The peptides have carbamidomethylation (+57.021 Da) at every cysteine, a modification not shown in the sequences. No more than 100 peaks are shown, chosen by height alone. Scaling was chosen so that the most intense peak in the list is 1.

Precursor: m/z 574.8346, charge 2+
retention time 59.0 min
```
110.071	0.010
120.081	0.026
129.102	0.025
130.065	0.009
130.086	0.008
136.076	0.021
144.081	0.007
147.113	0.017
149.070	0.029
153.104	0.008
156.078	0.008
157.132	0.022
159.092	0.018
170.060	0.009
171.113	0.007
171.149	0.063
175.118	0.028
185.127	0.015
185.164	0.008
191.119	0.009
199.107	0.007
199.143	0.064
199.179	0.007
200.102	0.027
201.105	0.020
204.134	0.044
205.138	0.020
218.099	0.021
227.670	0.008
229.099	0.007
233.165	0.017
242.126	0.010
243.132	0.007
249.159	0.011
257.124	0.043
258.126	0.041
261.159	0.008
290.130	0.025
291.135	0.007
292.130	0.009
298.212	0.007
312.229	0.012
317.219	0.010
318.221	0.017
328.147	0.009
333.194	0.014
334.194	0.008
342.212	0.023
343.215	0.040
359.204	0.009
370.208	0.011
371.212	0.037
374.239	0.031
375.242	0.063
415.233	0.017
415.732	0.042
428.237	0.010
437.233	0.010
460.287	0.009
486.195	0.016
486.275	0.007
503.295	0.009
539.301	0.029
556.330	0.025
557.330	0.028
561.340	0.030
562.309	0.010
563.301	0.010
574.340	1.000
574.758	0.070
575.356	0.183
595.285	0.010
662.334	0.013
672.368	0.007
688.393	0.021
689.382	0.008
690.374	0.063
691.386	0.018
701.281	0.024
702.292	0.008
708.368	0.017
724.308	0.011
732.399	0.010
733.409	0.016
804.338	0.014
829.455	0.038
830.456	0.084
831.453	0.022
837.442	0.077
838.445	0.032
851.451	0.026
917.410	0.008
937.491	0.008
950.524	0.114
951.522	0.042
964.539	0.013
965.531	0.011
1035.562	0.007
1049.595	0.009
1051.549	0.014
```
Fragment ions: {"175.118": "y1+ +R", "460.287": "y4+ +ATL", "561.340": "y5+ +T", "690.374": "y6+ +E", "837.442": "y7+ +F", "950.524": "y8+ +L", "1049.595": "y9+ +V", "199.143": "b2+ +VV", "312.229": "b3+ +L", "689.382": "b6+ +FET", "672.368": "y6-H2O+", "171.149": "a2+", "120.081": "immonium F", "838.445": "y7+ M+1", "951.522": "y8+ M+1"}
Match: VVLFETATLR, probability 99%
Chemical formula: C53H89N13O15 | Theoretical neutral mass: 1147.6601 Da | Precursor mass error: -4.8 ppm | Explained intensity: 18% | Backbone bonds with an ion: 7 of 9 | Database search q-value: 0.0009 | Protein: Endoplasmin (HSP90B1, P14625) | Location: 715-724 | Measured neutral mass: 1147.655 Da | Specificity: one end was not made by the enzyme

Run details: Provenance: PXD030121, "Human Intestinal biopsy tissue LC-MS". Organism of origin: Homo sapiens. Sample conditions: material: colon biopsy tissue; clinical group: severe ulcerative colitis; treatment: none (no infliximab history). Enzyme used for proteolysis: trypsin. Spectra from Orbitrap Exploris 480, fragmentation method HCD.